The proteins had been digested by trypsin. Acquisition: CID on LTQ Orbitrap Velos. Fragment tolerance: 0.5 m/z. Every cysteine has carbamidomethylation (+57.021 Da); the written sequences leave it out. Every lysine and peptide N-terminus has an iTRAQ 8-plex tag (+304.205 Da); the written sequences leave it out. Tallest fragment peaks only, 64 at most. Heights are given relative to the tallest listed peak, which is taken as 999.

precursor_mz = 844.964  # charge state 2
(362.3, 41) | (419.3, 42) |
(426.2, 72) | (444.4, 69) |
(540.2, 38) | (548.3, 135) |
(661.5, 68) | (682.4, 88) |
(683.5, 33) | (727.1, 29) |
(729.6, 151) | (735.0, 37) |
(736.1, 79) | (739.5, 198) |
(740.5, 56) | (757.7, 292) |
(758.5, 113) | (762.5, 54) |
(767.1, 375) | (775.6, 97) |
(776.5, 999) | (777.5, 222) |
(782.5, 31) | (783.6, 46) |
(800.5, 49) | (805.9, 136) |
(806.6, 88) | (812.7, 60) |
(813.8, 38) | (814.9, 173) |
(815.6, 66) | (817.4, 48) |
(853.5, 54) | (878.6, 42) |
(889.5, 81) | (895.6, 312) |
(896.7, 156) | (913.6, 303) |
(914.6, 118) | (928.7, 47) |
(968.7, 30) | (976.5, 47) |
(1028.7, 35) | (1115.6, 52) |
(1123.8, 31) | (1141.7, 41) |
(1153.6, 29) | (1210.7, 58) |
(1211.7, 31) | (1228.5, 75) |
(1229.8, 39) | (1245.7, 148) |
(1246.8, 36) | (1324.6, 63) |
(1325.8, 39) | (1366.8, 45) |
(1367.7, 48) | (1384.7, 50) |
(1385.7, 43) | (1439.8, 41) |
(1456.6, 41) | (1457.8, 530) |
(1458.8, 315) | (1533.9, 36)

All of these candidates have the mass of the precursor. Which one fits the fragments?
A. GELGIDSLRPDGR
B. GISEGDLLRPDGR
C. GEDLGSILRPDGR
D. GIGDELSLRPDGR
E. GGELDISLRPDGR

Option E.

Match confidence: 0.99
Fragment ions:
* 362.3 = b1+
* 419.3 = b2+
* 426.2 = y4-H2O+
* 444.4 = y4+
* 548.3 = b3+
* 661.5 = b4+
* 729.6 = b11++
* 776.5 = b5+
* 777.5 = b5+ isotope
* 782.5 = y7-H2O+
* 800.5 = y7+
* 889.5 = b6+
* 913.6 = y8+
* 914.6 = y8+ isotope
* 976.5 = b7+
* 1028.7 = y9+
* 1123.8 = y10-H2O+
* 1141.7 = y10+
* 1245.7 = b9+
* 1246.8 = b9+ isotope
* 1439.8 = b11-H2O+
* 1457.8 = b11+
* 1458.8 = b11+ isotope